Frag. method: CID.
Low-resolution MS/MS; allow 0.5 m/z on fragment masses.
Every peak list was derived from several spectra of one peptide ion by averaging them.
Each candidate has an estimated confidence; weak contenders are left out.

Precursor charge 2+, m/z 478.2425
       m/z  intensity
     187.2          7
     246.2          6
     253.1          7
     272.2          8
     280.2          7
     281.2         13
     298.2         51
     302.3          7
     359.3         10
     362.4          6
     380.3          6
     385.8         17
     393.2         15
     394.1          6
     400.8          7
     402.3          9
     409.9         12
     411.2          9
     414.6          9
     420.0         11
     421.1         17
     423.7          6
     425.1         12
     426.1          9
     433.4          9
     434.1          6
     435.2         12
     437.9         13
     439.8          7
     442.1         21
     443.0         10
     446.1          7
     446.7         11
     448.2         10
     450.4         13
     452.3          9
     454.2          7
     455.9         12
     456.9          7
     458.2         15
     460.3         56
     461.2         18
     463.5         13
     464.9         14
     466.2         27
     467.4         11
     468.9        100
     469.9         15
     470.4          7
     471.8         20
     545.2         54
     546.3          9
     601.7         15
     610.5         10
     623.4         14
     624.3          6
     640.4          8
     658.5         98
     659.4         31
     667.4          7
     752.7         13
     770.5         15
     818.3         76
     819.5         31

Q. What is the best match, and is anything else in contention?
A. HC(cam)ISVSPR, very high, 99%

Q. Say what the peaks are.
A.
parent-18^2	468.9
y6	658.5
y7	818.3
y5	545.2
b2	298.2
y6 13C	659.4
y4	458.2
b3-18	393.2
y7^2	409.9
y3	359.3
y5 13C	546.3
b3	411.2
y2	272.2
y6-18	640.4
b2-18	280.2
b3-18 13C	394.1

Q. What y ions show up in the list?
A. y2, y3, y4, y5, y6 and y7.

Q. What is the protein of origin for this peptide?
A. Inositol hexakisphosphate and diphosphoinositol-pentakisphosphate kinase (asp1, O74429), residues 878 to 885.

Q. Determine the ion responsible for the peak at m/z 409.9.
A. It is y7^2 at m/z 409.9: the last 7 residues (CISVSPR), charge 2+.

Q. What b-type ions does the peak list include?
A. b2 and b3.